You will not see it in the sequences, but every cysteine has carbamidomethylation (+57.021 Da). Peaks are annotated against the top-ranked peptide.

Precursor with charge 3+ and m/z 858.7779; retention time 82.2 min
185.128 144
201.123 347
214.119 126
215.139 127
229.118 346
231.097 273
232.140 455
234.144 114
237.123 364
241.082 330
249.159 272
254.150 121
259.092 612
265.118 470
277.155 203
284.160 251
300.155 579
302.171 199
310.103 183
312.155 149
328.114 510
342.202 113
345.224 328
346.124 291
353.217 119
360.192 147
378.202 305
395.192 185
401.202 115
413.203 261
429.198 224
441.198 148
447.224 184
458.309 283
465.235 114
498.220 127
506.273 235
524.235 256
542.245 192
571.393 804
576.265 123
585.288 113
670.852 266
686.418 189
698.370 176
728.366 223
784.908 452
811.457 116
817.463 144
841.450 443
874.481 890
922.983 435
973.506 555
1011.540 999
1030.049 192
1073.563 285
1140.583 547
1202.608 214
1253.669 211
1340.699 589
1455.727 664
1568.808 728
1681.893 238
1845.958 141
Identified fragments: y2 232.140 | y3 345.224 | y4 458.309 | y5 571.393 | y6 686.418 | y7 817.463 | y8 874.481 | y9 1011.540 | y9²⁺ 506.273 | y10 1140.583 | y11 1253.669 | y12 1340.699 | y12²⁺ 670.852 | y13 1455.727 | y13²⁺ 728.366 | y14 1568.808 | y14²⁺ 784.908 | y15 1681.893 | y15²⁺ 841.450 | y16²⁺ 922.983 | y17²⁺ 973.506 | y18²⁺ 1030.049 | y19²⁺ 1073.563 | y21²⁺ 1202.608 | b3 300.155 | b4 429.198 | b5-H2O 498.220 | a4 401.202 | int. SL 201.123 | int. LT 215.139 | int. VE 229.118 | int. EE-CO 231.097 | int. TY-CO 237.123 | int. EE-H2O 241.082 | int. YI-CO 249.159 | int. EE 259.092 | int. TY 265.118 | int. YI 277.155 | int. SLT-H2O 284.160 | int. SLT 302.171 | int. EES-H2O 328.114 | int. ILD 342.202 | int. EES 346.124 | int. LTY-H2O 360.192 | int. LTY 378.202 | int. SLTY 465.235
Candidate sequences:
1. AVEESLTYILDSLEHGMDILLGR - firm
Mods: none
Calculated mass: 2573.3047 Da
Explained intensity: 85%
Order taken from the database: A1-V2, G22-R23

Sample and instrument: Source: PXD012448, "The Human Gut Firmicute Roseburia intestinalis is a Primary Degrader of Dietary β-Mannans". The sample under study is from Roseburia intestinalis L1-82. Sample details: strain: L1-82; genome: PRJNA30005; medium: YCFA with 0.5% glucose; time: mid-exponential phase. Proteolysis: trypsin. Instrument = Q Exactive; fragmentation = HCD.